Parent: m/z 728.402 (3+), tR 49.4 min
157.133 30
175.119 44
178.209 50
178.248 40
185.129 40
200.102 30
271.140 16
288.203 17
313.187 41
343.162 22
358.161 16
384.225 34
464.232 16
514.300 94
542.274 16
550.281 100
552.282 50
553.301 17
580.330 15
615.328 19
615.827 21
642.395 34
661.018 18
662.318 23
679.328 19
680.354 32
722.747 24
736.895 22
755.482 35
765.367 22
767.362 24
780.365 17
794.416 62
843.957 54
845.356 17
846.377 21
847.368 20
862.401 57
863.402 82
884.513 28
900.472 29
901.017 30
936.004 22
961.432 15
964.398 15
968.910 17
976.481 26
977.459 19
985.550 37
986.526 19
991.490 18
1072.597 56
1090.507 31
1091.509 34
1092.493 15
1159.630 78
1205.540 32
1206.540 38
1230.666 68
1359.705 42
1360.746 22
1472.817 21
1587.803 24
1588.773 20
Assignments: 514.300 = y4 | 1159.630 = y10 | 1230.666 = y11 | 794.416 = y14 2+ | 1072.597 = y9 | 843.957 = y15 2+ | 175.119 = y1 | 1359.705 = y12 | 313.187 = b3 | 185.129 = b2 | 985.550 = y8 | 755.482 = y6 | 642.395 = y5 | 384.225 = b4 | 680.354 = y12 2+ | 157.133 = a2 | 200.102 = int. AQ | 884.513 = y7 | 1587.803 = y14 | 936.004 = y17 2+ | 736.895 = y13 2+ | 1472.817 = y13 | 615.827 = y11 2+ | 288.203 = y2 | 358.161 = int. DLE | 271.140 = int. AQA | 580.330 = y10 2+
ID: IAQALVDLEASSTELKPELR
P(correct): 99%
Molecular formula: C95H163N25O33; Theoretical neutral mass: 2182.1845 Da; Intensity explained: 49%; Cleavages seen: 17 of 19; Source protein: Uncharacterized protein (I4F81_004305, A0ACC3BVF8); Location: 23-42; Order not fixed by the main ion series: I1-A2, P17-E18

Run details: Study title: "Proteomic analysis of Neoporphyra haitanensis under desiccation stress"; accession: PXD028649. The specimen is from Pyropia haitanensis. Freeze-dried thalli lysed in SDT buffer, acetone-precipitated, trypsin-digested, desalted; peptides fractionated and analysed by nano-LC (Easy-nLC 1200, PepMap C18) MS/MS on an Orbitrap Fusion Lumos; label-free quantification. Recorded for this sample: material: thalli; treatment: desiccation to 5% relative water content. The sample was digested using trypsin. Fragmentation was carried out by HCD, with Orbitrap Fusion Lumos as the instrument.